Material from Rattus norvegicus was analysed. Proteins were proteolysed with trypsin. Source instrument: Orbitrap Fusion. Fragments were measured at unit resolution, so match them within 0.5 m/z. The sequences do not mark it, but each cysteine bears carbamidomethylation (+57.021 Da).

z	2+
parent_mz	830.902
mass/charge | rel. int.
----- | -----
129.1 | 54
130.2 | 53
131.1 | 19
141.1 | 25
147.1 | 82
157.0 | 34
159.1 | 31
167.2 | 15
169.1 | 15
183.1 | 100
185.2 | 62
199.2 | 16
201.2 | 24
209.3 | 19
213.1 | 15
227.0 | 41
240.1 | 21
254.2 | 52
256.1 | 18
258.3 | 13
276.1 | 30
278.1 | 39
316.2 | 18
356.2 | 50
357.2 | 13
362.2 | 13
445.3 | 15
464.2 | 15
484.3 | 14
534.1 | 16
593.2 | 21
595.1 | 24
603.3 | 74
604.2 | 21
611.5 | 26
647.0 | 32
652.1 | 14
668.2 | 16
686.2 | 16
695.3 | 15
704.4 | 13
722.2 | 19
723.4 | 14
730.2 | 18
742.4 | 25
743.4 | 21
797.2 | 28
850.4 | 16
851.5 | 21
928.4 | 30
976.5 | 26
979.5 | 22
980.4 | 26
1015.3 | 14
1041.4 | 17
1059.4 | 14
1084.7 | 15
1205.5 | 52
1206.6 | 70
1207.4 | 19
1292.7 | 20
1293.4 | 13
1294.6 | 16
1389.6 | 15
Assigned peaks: 147.1 = y1 +K | 278.1 = y2 +M | 464.2 = y3 +W | 593.2 = y4 +E | 722.2 = y5 +E | 850.4 = y6 +K | 979.5 = y7 +E | 1205.5 = y9 +PE | 603.3 = y9(2+) | 1292.7 = y10 +S | 647.0 = y10(2+) | 1389.6 = y11 +P | 695.3 = y11(2+) | 201.2 = b2 +IS | 129.1 = y1-H2O | 704.4 = y5-H2O | 183.1 = b2-H2O | 254.2 = b3-H2O | 159.1 = imm(W)
Potential peptides: {"ISAPSPEEKEEWMK": 0.99}
Modifications: none | Calculated mass: 1659.7814 Da | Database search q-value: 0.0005 | Precursor neutral mass: 1659.789 Da